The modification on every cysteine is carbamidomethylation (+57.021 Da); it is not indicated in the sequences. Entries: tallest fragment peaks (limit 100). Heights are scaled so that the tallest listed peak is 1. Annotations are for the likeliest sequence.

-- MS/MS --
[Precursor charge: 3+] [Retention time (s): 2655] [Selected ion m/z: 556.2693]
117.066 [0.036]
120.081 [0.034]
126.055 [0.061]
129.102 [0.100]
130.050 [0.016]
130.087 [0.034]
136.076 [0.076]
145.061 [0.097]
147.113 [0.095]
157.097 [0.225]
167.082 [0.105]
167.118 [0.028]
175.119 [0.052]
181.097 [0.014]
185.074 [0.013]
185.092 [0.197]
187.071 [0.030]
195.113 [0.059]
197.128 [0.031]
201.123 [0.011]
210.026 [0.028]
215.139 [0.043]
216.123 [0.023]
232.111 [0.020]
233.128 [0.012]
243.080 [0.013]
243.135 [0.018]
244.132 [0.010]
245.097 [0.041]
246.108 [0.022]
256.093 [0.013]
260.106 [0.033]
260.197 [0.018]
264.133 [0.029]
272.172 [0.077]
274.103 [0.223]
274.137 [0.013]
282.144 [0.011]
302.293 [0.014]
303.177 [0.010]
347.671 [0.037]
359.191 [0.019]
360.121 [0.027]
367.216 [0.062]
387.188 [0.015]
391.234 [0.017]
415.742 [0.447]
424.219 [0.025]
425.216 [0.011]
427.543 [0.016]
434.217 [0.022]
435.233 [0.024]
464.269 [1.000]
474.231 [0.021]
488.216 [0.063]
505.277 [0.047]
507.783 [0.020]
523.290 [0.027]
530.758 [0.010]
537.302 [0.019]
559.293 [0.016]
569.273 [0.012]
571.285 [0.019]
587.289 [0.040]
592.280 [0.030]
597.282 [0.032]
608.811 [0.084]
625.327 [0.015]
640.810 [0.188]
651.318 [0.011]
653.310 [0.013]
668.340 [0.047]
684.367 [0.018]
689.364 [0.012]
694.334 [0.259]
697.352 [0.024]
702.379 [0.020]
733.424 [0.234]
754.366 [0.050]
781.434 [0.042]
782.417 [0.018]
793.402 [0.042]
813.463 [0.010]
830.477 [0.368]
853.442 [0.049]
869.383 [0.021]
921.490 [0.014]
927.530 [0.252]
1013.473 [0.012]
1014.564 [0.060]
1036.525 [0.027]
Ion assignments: 694.33 [y5], 274.10 [b3], 640.81 [y10²⁺], 145.06 [b2], 608.81 [y10-CH4SO²⁺], 136.08 [imm Y], 175.12 [y1], 793.40 [y6], 587.29 [internal PM[Oxidation]DKV], 347.67 [y5²⁺], 117.07 [a2], 597.28 [y4], 592.28 [y9²⁺], 1036.53 [y8], 360.12 [internal PM[Oxidation]D], 697.35 [y11²⁺], 434.22 [y3], 246.11 [a3], 359.19 [a4], 387.19 [b4], 921.49 [y7], 256.09 [b3-H2O], 303.18 [y2]
Suggested sequence: SGEIPM[Oxidation]DKVPYMQR, probability 0.99
Modified residues: oxidation on M6; Calculated monoisotopic mass: 1665.7855 Da; Error: +0.4 ppm; Explained intensity: 23%; Backbone bonds with an ion: 12 of 13; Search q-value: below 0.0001; Source protein: MRPL25 domain-containing protein (Esi_0058_0050, D7G4S4); Protein positions: 103-116; Species: Ectocarpus siliculosus
Likely interfering peptide: VCVESIYSR, charge 2, m/z 556.77; its peaks: 260.11 [b2], 425.22 [y3], 488.22 [b4], 625.33 [y5], 853.44 [y7], 1013.47 [y8]

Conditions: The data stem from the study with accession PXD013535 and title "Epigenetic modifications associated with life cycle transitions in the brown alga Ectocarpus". Sample: Ectocarpus siliculosus. Conditions of this sample: strain: Ec32; material: histones from isolated nuclei; extract: acid-extracted histones, SDS-PAGE gel band, protease digest. Digestion of the proteins employed trypsin. The fragmentation method was HCD, and the measurements were made on Q Exactive HF-X.